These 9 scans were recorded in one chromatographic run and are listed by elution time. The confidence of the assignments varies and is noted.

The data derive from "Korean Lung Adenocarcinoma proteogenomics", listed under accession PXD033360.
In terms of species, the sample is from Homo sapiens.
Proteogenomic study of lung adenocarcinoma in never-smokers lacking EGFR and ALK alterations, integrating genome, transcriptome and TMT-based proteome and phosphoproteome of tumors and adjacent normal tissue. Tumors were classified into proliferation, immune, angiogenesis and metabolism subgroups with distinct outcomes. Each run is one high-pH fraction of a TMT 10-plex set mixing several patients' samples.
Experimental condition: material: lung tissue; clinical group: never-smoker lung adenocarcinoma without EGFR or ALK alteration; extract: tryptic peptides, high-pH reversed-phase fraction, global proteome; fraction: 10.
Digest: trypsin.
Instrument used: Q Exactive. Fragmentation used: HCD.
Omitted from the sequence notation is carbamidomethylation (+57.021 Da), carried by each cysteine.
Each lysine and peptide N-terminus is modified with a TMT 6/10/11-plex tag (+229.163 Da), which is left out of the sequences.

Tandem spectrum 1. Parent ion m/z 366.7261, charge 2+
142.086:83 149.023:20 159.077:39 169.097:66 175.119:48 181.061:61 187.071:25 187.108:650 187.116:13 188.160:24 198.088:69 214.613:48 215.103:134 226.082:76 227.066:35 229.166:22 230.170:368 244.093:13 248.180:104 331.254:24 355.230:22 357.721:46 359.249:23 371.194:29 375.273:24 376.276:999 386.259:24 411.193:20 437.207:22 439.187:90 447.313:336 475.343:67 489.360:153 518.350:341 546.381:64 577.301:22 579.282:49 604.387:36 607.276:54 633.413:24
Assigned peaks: none made
Assignment: no reliable match

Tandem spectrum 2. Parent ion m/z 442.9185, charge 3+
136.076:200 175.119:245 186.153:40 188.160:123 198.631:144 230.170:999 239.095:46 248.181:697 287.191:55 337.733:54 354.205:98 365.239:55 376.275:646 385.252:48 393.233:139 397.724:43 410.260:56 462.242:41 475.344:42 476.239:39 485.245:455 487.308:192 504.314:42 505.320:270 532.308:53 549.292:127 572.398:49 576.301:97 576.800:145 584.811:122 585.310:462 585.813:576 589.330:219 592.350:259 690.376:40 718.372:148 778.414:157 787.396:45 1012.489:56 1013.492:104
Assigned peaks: 376.275 = y1 | 505.320 = y2 | 592.350 = y3 | 778.414 = y5 | 393.233 = b1 | 476.239 = b6 2+ | 487.308 = y2-H2O | 532.308 = b2-NH3 | 589.330 = b3-NH3 | 718.372 = b4-NH3 | 365.239 = a1 | 136.076 = imm. Y | 230.170 = whole tag
Assignment: YRGESEK
Probability: 90%
Mods: only the fixed ones; Bond coverage: 5 of 6

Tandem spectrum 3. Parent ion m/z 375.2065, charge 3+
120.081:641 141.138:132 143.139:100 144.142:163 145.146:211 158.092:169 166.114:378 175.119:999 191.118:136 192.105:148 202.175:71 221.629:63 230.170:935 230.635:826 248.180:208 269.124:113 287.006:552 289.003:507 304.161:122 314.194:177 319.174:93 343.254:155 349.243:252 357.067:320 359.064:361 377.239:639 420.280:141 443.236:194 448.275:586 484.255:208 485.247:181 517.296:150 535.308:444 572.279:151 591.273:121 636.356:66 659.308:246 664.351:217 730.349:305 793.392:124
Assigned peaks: 175.119 = y1 | 166.114 = y2 2+ | 230.635 = y3 2+ | 377.239 = b1 | 448.275 = b2 | 535.308 = b3 | 664.351 = b4 | 793.392 = b5 | 158.092 = y1-NH3 | 314.194 = y2-NH3 | 443.236 = y3-NH3 | 221.629 = y3-H2O 2+ | 572.279 = y4-NH3 | 659.308 = y5-NH3 | 730.349 = y6-NH3 | 517.296 = b3-H2O | 349.243 = a1 | 420.280 = a2 | 636.356 = a4 | 120.081 = imm. F | 230.170 = whole tag
Assignment: FASEERR
Probability: 90%
Mods: only the fixed ones; Bond coverage: 6 of 6; Taxon: Homo sapiens

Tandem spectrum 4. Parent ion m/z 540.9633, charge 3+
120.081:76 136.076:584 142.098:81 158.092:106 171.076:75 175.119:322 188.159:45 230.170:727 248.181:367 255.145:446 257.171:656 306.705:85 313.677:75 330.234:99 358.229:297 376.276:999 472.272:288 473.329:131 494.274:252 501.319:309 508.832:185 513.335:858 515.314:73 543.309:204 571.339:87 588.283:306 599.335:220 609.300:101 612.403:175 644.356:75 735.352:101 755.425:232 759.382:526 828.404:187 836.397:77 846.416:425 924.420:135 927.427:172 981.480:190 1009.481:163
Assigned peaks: none made
Assignment: no reliable match
Several fragments fit a peptide of similar m/z: QDDFTAR (2+), giving 175.119 = y1 | 494.274 = y4 | 588.283 = b3 | 609.300 = y5 | 735.352 = b4 | 836.397 = b5

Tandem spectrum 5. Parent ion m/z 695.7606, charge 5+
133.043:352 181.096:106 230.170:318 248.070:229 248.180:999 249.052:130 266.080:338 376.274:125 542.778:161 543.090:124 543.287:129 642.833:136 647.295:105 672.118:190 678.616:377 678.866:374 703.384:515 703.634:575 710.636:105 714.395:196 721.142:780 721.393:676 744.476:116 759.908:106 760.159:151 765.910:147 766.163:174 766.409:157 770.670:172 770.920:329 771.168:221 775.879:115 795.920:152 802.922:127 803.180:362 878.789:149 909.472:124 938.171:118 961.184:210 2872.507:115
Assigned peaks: none made
Assignment: unknown

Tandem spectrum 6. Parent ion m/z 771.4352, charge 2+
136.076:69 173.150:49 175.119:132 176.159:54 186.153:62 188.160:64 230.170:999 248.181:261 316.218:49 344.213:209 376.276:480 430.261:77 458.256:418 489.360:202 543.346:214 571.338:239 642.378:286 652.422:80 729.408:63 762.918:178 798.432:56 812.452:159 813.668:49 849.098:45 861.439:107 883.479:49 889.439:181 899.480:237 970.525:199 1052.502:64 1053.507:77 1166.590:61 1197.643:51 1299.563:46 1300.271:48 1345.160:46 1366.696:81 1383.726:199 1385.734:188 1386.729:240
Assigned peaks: none made
Assignment: unidentified

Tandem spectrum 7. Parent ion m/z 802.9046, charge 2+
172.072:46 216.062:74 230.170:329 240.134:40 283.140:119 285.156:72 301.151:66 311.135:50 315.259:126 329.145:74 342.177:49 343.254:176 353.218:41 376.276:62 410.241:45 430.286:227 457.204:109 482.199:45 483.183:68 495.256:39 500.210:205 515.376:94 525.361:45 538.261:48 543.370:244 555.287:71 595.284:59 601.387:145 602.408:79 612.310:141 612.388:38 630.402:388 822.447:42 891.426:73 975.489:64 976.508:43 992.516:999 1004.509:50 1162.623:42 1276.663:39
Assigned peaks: none made
Assignment: no confident match

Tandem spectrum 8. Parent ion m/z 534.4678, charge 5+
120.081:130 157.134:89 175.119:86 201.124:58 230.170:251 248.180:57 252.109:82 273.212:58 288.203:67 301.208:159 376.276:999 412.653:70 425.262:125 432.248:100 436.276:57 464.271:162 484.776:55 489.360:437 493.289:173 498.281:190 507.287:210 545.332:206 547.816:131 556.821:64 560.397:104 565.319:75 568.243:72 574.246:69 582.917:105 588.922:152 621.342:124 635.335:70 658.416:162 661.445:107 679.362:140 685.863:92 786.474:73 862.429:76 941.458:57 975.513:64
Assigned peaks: none made
Assignment: no confident match

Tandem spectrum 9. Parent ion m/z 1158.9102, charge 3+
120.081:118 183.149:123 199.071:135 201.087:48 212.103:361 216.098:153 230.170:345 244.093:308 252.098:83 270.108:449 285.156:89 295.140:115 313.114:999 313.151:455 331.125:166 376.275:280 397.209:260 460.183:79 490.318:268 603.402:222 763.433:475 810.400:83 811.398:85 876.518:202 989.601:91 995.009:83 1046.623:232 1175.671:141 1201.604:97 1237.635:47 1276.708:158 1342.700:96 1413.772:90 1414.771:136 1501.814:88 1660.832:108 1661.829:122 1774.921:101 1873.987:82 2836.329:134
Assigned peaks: none made
Assignment: no reliable match